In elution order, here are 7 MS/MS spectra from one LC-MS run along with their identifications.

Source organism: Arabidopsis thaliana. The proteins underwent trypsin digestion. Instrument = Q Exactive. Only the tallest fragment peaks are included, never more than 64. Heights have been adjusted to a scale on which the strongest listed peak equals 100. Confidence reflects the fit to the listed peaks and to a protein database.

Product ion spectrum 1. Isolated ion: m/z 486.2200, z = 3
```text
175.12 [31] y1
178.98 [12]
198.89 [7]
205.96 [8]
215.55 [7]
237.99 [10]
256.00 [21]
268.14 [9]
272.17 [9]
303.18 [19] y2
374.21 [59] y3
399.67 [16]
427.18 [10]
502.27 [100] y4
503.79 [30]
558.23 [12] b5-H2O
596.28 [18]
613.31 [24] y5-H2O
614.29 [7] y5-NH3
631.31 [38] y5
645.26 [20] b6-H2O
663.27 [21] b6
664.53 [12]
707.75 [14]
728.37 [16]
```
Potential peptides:
#1 YTHSSSYEQAQR, confident
Formula: C61H89N19O23

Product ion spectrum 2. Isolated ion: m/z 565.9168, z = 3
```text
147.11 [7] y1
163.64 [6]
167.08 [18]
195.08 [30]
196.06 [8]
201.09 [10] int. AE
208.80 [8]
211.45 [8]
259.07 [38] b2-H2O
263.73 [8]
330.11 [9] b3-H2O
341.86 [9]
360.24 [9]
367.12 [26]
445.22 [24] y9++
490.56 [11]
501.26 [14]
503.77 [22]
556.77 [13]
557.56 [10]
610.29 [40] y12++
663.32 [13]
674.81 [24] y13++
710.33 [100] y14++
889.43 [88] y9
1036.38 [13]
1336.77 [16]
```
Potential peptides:
#1 EM(+15.99)AEDSKPEESSGGVK, probable
Formula: C67H110N18O31S

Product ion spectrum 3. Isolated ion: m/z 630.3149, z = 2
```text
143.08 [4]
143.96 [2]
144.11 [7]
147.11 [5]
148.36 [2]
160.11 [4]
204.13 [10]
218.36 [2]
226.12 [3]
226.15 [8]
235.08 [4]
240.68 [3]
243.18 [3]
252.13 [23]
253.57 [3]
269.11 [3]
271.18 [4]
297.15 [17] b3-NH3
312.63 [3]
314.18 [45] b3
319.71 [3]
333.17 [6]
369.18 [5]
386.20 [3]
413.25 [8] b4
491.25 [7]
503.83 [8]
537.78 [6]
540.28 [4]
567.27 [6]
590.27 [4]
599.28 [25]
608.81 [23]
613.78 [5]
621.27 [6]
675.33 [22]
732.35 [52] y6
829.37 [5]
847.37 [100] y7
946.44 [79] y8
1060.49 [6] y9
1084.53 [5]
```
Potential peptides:
#1 KANVDEEEIGR, probable
Formula: C51H86N16O21

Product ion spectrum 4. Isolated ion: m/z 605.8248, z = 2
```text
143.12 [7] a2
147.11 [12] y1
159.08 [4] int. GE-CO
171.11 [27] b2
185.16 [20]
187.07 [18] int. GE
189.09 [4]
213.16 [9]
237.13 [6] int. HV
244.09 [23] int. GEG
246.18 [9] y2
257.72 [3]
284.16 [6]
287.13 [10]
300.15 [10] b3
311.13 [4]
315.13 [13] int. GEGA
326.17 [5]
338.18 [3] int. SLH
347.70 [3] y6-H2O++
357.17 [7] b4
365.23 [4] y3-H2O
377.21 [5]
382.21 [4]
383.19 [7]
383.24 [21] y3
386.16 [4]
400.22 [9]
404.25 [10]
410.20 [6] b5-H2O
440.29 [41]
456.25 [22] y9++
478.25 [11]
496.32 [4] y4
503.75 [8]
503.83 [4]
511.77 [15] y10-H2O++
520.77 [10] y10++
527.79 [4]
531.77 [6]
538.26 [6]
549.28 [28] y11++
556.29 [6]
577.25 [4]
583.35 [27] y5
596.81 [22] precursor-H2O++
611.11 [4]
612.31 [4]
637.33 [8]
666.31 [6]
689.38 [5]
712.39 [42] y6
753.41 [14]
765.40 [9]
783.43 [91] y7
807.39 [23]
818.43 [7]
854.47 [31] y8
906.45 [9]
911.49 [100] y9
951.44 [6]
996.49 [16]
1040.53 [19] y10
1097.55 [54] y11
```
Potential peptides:
#1 LGEGAAESLHVK, confident
Formula: C52H87N15O18
From protein: Fructose-bisphosphate aldolase 6, cytosolic (FBA6, Q9SJQ9)

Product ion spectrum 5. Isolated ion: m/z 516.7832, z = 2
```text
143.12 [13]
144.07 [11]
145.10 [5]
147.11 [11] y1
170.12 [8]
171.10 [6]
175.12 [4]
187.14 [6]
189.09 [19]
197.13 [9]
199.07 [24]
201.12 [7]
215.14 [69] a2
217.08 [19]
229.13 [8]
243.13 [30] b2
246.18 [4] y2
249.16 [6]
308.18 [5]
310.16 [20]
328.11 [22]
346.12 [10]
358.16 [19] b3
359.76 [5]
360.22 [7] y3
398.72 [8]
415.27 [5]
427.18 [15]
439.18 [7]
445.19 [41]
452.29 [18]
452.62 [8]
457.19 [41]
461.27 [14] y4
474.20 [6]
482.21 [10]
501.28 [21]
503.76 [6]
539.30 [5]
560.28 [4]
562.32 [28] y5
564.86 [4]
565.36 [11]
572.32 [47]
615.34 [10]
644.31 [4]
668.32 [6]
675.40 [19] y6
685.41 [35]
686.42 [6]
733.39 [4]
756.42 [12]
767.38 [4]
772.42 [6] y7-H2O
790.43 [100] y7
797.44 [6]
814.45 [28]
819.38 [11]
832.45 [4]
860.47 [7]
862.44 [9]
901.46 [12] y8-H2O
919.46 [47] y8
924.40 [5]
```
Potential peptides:
#1 LEDLTTNVK, confident
Formula: C44H77N11O17

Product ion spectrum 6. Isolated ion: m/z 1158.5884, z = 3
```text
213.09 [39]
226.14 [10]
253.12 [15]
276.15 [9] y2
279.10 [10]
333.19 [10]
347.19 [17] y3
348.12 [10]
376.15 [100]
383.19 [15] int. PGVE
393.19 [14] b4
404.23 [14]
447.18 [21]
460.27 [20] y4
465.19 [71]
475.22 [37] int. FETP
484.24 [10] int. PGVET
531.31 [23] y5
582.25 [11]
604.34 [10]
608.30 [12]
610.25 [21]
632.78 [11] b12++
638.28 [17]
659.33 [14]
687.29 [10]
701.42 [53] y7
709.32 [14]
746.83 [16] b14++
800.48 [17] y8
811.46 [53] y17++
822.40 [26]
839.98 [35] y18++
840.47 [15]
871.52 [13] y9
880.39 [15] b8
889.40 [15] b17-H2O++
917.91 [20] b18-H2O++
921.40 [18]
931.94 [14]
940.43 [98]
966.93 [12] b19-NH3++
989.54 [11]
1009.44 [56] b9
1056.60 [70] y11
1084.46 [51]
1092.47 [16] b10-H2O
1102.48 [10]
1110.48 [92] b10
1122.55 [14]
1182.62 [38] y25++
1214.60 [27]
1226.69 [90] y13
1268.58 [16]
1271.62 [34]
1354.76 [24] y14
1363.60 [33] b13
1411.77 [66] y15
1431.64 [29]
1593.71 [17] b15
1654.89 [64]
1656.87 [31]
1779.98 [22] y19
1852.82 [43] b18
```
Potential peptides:
#1 TPGHPENFETPGVETTTGPLGQGIANAVGLALAEK, confident
Formula: C152H241N41O52
From protein: transketolase (AN1_LOCUS11048, A0A654F253)

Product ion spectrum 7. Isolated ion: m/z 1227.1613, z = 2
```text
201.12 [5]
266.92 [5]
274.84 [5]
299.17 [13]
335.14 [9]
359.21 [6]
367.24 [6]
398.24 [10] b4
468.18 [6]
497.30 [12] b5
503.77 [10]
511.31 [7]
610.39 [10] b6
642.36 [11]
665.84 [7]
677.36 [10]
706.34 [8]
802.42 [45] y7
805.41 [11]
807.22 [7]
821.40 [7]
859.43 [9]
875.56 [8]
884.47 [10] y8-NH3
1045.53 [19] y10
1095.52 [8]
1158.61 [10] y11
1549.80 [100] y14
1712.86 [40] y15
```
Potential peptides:
#1 VVAQVLMYPFFIGSVPTQSEIK, probable
Formula: C116H181N25O31S